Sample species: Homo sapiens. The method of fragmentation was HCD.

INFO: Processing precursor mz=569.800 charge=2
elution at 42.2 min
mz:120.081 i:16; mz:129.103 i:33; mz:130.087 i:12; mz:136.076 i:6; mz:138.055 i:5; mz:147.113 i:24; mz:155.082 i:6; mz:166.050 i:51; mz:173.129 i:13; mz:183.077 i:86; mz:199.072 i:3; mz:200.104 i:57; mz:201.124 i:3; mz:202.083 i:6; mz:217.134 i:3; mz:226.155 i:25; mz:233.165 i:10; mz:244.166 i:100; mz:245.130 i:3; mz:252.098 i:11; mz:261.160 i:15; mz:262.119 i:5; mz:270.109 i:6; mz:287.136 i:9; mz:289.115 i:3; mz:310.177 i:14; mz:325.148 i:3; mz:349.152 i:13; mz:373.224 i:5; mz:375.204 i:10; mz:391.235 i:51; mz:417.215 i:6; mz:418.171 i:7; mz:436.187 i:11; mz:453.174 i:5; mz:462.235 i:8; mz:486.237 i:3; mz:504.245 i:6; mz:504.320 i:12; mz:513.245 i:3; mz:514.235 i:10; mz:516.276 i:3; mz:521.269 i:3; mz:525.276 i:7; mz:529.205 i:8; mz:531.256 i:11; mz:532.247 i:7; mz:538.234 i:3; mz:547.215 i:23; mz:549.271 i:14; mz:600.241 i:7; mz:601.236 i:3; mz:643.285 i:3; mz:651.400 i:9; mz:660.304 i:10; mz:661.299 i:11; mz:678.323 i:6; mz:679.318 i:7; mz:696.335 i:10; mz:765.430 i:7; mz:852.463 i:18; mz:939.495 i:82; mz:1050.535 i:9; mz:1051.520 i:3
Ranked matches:
1. AQSSNFLFPK (confident, 99%)
Calculated monoisotopic mass: 1137.5819 Da | Species: Homo sapiens | Measured neutral mass: 1137.585 Da
Marked peaks: 120.081 [Imm-F], 129.103 [y1-H2O], 130.087 [y1-NH3], 147.113 [y1], 183.077 [b2-NH3], 200.104 [b2], 202.083 [internal SN], 217.134 [internal FP-CO], 226.155 [y2-H2O], 233.165 [internal FL-CO], 244.166 [y2], 245.130 [internal FP], 261.160 [internal FL], 262.119 [internal NF], 270.109 [b3-NH3], 287.136 [b3], 289.115 [internal SSN], 349.152 [internal SNF], 373.224 [y3-H2O], 375.204 [internal NFL], 391.235 [y3], 436.187 [internal SSNF], 462.235 [internal SNFL], 504.320 [y4], 525.276 [y9-H2O(2+)], 765.430 [y6], 852.463 [y7], 939.495 [y8], 1050.535 [y9-NH3]